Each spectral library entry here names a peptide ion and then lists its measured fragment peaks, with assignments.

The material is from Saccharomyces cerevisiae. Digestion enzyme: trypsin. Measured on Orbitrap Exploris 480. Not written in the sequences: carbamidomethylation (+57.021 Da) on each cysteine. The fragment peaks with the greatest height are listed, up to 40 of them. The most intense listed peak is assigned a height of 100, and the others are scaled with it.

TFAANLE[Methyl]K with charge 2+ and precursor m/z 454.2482
101.071	9	?
110.072	7	?
116.071	3	?
120.081	32	imm. F
129.102	35	y1-H2O+
130.086	4	y1-NH3+
136.076	4	?
147.113	8	y1+
157.061	3	?
175.120	3	?
176.107	6	?
177.102	5	?
191.117	3	internal FA-CO
195.077	3	?
197.129	2	?
203.118	3	?
215.140	2	?
219.113	2	internal FA
221.128	100	a2+
227.511	2	?
249.123	12	b2+
257.124	16	internal AAN
272.161	7	y2-H2O+
290.172	10	y2+
299.172	5	internal ANL
323.172	4	?
341.182	43	?
342.214	6	?
369.177	3	?
370.210	10	internal AANL
403.259	7	y3+
468.246	3	?
472.251	3	?
496.243	3	?
513.266	3	?
517.295	7	y4+
588.334	16	y5+
659.372	57	y6+
665.400	3	?
806.445	7	y7+
Probability correct: 90%

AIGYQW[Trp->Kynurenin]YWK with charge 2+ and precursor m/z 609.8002
101.071	11	imm. Q
110.071	5	?
120.081	10	?
129.102	8	y1-H2O+
130.087	6	y1-NH3+
136.076	15	imm. Y
141.103	3	?
147.113	9	y1+
157.133	100	a2+
159.092	6	imm. W
166.099	3	?
174.055	4	?
175.119	4	?
185.129	21	b2+
193.098	11	internal GY-CO
221.092	6	internal GY
242.150	5	b3+
292.130	4	internal YQ
301.130	4	?
302.114	4	?
319.140	9	internal QW[Trp->Kynurenin]
333.191	18	y2+
349.152	8	internal GYQ
355.070	5	?
482.205	4	internal YQW[Trp->Kynurenin]
496.256	15	y3+
522.200	4	?
539.222	4	internal GYQW[Trp->Kynurenin]
579.278	3	?
651.301	4	?
669.306	5	y4-NH3+
674.295	3	?
686.334	9	y4+
702.290	5	?
797.356	5	y5-NH3+
814.385	13	y5+
888.367	5	?
977.459	4	y6+
1016.469	3	?
1034.474	63	y7+
Probability correct: 90%

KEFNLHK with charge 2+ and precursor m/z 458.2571
101.071	10	?
110.071	46	imm. H
129.102	76	y1-H2O+
130.086	21	y1-NH3+
136.076	10	?
147.112	31	y1+
161.092	24	?
169.134	16	?
173.128	30	?
175.120	29	?
184.109	9	?
197.130	10	?
202.083	14	?
212.104	14	?
226.154	11	?
230.082	14	?
241.084	12	?
244.165	57	?
266.160	13	y2-H2O+
284.171	13	y2+
301.150	16	?
311.107	10	?
358.190	24	?
440.238	34	?
449.246	21	p-H2O++
449.738	11	p-NH3++
456.219	100	?
519.253	40	b4+
555.285	22	?
573.302	23	?
615.316	11	b5-NH3+
618.321	18	?
632.342	11	b5+
641.306	11	?
658.365	23	y5+
668.377	17	?
686.385	30	?
715.373	38	?
769.401	22	b6+
787.418	39	y6+
Probability correct: 98%